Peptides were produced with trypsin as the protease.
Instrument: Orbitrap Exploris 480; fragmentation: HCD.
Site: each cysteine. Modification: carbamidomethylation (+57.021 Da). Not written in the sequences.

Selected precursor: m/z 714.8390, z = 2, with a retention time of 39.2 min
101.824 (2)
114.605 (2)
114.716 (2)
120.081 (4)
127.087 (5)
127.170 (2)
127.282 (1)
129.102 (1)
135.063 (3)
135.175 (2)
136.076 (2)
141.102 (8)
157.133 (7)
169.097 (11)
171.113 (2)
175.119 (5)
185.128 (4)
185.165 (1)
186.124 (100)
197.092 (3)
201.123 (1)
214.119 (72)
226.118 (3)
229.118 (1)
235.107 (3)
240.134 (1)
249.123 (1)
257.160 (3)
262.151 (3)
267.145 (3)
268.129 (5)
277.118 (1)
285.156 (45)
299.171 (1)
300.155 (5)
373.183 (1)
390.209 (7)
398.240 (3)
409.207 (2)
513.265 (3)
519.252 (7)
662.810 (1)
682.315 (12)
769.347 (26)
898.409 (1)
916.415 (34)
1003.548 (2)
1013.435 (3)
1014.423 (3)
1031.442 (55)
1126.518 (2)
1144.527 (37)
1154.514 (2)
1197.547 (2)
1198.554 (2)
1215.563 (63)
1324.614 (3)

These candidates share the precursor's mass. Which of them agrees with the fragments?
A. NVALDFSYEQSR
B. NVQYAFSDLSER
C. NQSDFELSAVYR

NVALDFSYEQSR, labeled A. Matched b and y fragment ions: 14 for A, 3 for B and 1 for C.

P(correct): 0.99
Peak labels: y1 at 175.119 | y2 at 262.151 | y3 at 390.209 | y4 at 519.252 | y5 at 682.315 | y6 at 769.347 | y7 at 916.415 | y8 at 1031.442 | y9 at 1144.527 | y10 at 1215.563 | b2 at 214.119 | b3 at 285.156 | b4 at 398.240 | b5 at 513.265 | y3-NH3 at 373.183 | y7-H2O at 898.409 | y8-H2O at 1013.435 | y8-NH3 at 1014.423 | y9-H2O at 1126.518 | y10-H2O at 1197.547 | b2-NH3 at 197.092 | b3-H2O at 267.145 | b3-NH3 at 268.129 | a2 at 186.124 | a3 at 257.160 | internal AL-CO at 157.133 | internal VA at 171.113 | internal AL at 185.128 | internal LD-CO at 201.123 | internal LD at 229.118 | internal FS at 235.107 | internal ALD at 300.155 | F immonium at 120.081 | Y immonium at 136.076 | y10-H2O+i at 1198.554